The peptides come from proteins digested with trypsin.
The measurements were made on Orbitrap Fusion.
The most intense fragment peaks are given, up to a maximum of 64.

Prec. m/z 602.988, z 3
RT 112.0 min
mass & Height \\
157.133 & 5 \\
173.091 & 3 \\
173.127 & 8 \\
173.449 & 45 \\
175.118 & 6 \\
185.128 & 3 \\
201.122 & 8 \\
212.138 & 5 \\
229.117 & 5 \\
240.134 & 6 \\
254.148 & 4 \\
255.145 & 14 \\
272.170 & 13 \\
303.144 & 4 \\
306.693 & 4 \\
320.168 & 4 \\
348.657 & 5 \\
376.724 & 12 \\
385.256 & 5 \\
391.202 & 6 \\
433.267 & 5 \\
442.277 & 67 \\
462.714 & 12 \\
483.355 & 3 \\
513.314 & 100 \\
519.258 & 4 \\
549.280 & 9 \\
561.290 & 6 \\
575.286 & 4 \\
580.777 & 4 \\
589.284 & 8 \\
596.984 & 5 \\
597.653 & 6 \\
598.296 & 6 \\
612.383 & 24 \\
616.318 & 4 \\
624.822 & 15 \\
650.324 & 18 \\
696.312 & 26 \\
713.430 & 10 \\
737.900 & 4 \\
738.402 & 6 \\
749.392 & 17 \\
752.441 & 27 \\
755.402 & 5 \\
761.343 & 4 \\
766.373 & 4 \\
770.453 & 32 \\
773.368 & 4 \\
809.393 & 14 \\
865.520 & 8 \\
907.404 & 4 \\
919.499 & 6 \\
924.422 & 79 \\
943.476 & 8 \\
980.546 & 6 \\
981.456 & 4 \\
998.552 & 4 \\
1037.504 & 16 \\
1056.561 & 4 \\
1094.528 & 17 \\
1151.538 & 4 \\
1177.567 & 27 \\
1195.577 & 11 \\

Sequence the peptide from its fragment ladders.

Taking the precursor at m/z 602.988 with its charge of 3+, we get a neutral mass of 1805.942 Da.

y series, C-terminal end first, starting from the mass of water plus a proton (19.018):
y1 175.118: +156.100 = R
y2 272.170: +97.052 = P
y3 385.256: +113.086 = L/I
y4 442.277: +57.021 = G
y5 513.314: +71.037 = A
y6 612.383: +99.069 = V
y7 713.430: +101.047 = T
y8 770.453: +57.023 = G
y10 998.552: +228.099 = a gap that fits D + L/I, or E + V, or M + P, or N + N (order open)
Intact peptide (MH+) less the final y ion: 808.40 = a stretch of undetermined residues

Reading from the N-terminal end, the b series starts at a proton (1.007):
b2 320.168: +319.161 = a gap that fits R + Y (order open)
b(n) 696.312: +376.144 = a stretch of undetermined residues
b(n) 809.393: +113.081 = L/I
b(n) 924.422: +115.029 = D
b(n) 1037.504: +113.082 = L/I
b(n) 1094.528: +57.024 = G
b(n) 1195.577: +101.049 = T

Sequence with mass gaps: <gap 319.161><gap 376.144>LDLGTVAGLPR. L is written for L/I.

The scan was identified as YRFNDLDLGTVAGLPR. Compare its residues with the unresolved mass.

YR weighs 319.164, for the gap of 319.161.
FND weighs 376.138, for the gap of 376.144.
The peptide's calculated mass is 1805.942 Da.

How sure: high
Fragment matches: {"y1": 175.118, "y2": 272.170, "y3": 385.256, "y4": 442.277, "y5": 513.314, "y6": 612.383, "y6 2+": 306.693, "y7": 713.430, "y8": 770.453, "y10": 998.552, "b2": 320.168, "b5": 696.312, "b5 2+": 348.657, "b6": 809.393, "b7": 924.422, "b7 2+": 462.714, "b8": 1037.504, "b8 2+": 519.258, "b9": 1094.528, "b10": 1195.577, "b10 2+": 598.296, "y2-NH3": 255.145, "y8-H2O": 752.441, "y8-H2O 2+": 376.724, "y9-H2O": 865.520, "y9-H2O 2+": 433.267, "y10-H2O": 980.546, "b2-NH3": 303.144, "b7-NH3": 907.404, "b10-H2O": 1177.567, "b10-H2O 2+": 589.284, "prec-H2O 3+": 596.984, "internal TV-CO": 173.127, "internal TV": 201.122, "internal DL": 229.117}